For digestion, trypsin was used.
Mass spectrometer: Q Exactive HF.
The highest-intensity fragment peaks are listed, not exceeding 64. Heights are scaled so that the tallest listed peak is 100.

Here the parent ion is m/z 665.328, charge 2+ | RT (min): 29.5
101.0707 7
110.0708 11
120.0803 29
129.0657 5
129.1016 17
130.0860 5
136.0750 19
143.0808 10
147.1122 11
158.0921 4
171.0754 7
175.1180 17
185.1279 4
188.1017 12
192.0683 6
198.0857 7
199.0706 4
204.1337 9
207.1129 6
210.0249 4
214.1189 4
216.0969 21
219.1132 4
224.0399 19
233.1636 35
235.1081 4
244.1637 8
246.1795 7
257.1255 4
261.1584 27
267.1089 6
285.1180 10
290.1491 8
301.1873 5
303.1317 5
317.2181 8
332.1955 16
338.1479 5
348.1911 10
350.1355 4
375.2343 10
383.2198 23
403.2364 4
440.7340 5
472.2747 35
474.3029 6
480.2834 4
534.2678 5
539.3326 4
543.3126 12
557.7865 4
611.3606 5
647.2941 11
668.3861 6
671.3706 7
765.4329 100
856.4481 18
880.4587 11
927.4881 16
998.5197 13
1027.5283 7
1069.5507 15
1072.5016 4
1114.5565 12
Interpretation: NTSFDPGHVSIR (0.99)
Mods: none | Intensity explained: 44% | Order not shown by the fragments: N1-T2, S10-I11
Annotated peaks: 765.4329: y7, 120.0803: imm. F, 383.2198: y7^2, 216.0969: b2, 175.1180: y1, 1114.5565: y10, 188.1017: a2, 110.0708: imm. H, 880.4587: y8, 285.1180: b3-H2O, 375.2343: y3, 1027.5283: y9, 198.0857: b2-H2O, 668.3861: y6, 207.1129: int SF-CO, 474.3029: y4, 611.3606: y5, 303.1317: b3, 440.7340: y8^2, 557.7865: y10^2, 199.0706: b2-NH3, 158.0921: y1-NH3, 350.1355: int SFD, 235.1081: int SF
Looks chimeric with: LFAAAGQQAPEVK/2 at m/z 665.36, with 147.1122: y1, 246.1795: y2, 261.1584: b2, 332.1955: b3, 472.2747: y4, 543.3126: y5, 671.3706: y6, 856.4481: y8, 927.4881: y9, 998.5197: y10